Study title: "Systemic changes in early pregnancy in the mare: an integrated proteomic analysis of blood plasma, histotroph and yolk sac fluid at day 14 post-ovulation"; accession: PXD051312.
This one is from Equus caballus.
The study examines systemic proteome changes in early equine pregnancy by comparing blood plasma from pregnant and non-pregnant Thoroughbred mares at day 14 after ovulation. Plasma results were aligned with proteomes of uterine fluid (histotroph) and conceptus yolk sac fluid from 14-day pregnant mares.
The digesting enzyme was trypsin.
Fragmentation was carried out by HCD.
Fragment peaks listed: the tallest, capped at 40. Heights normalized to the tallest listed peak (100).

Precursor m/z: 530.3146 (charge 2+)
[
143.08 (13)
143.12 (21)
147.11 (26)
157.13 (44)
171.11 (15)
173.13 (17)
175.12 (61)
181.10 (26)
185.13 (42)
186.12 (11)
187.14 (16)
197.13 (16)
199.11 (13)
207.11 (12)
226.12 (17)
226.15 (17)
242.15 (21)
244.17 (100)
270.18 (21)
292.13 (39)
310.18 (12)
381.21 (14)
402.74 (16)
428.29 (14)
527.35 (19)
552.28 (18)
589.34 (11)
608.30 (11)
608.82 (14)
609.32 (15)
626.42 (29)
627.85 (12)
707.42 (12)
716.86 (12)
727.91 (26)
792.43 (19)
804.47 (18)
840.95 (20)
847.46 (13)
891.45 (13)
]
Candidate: AAYQVVALPK (99%)
Calculated monoisotopic mass: 1058.6124 Da
Matched intensity: 28%
Cleavages seen: 6 of 9
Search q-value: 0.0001
Protein match: 2-iminobutanoate/2-iminopropanoate deaminase (LOC100147364, F7A6J6)
Location: 108-117
Species: Equus caballus
Order taken from the database: Y3-Q4, A7-L8
Marked peaks:
- 147.11: y1
- 244.17: y2
- 428.29: y4
- 527.35: y5
- 626.42: y6
- 143.08: b2
- 226.15: y2-H2O
- 270.18: internal VVA